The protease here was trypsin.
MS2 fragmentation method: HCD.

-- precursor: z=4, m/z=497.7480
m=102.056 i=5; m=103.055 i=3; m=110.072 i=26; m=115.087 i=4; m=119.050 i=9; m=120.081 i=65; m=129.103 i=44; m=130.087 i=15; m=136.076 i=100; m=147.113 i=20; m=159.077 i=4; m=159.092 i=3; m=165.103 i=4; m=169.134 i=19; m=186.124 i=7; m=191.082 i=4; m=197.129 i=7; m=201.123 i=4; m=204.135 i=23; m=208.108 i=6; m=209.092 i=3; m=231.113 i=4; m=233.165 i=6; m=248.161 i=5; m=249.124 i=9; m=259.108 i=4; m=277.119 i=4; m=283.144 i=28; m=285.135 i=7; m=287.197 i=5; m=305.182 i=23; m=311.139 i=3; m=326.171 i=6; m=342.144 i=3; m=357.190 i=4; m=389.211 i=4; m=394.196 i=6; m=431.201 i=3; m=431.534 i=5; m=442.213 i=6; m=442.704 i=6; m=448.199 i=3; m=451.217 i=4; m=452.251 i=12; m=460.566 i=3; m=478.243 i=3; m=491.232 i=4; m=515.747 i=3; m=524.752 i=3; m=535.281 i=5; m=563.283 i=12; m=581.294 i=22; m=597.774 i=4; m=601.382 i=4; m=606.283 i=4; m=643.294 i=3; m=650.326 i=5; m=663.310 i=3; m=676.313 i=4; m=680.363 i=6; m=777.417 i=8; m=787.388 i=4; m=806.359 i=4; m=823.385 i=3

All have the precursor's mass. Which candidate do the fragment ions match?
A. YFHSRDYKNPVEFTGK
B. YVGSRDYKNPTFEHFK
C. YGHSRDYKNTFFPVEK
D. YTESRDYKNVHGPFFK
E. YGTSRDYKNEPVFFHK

The answer is YFHSRDYKNPVEFTGK, option A. b and y ions matched to peaks: 13 for A, 3 for B, 1 for C, 1 for D and 2 for E.

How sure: 0.99
What each peak is:
147.113  y1+
204.135  y2+
305.182  y3+
452.251  y4+
581.294  y5+
680.363  y6+
777.417  y7+
389.211  y7++
311.139  b2+
448.199  b3+
231.113  b5+++
806.359  b6+
606.283  b9++
129.103  y1-H2O+
130.087  y1-NH3+
186.124  y2-H2O+
563.283  y5-H2O+
597.774  b9-NH3++
283.144  a2+
159.077  int TG
169.134  int PV-CO
197.129  int PV
249.124  int FT
259.108  int EF-H2O
277.119  int EF
285.135  int FH
326.171  int PVE
102.056  Imm-E
110.072  Imm-H
120.081  Imm-F
136.076  Imm-Y